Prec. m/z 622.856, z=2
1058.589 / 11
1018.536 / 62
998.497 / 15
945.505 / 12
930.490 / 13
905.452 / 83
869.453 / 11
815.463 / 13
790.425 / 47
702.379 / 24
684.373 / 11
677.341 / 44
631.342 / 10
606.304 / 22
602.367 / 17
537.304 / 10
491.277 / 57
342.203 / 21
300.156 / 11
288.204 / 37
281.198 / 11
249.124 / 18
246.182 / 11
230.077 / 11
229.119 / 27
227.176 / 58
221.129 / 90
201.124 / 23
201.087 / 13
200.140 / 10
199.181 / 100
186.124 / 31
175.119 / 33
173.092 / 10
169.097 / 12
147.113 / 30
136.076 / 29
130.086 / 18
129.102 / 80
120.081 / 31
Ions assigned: 175.119 y1 +R, 491.277 y4 +MGK, 606.304 y5 +D, 677.341 y6 +A, 790.425 y7 +L, 905.452 y8 +D, 1018.536 y9 +I, 227.176 b2 +LL, 199.181 a2, 186.124 int. GK, 201.124 int. ID-CO, 229.119 int. ID, 300.156 int. DLA, 342.203 int. LID
Peptide call: LLIDLADMGKR (prob. 99%)
Modifications: none; Molecular formula: C54H97N15O16S; From protein: Hydrolase, alpha/beta domain protein (HMPREF0397_0645, D5RBR0); Location: 190-200

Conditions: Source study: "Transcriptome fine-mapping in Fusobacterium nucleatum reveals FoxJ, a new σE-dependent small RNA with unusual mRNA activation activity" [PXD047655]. The sample originates from Fusobacterium nucleatum subsp. nucleatum ATCC 23726. Sample conditions: strain: ATCC 23726; material: cells; genome: NZ_CP028109.1. The proteins had been digested by trypsin. Acquired on Orbitrap Fusion with HCD.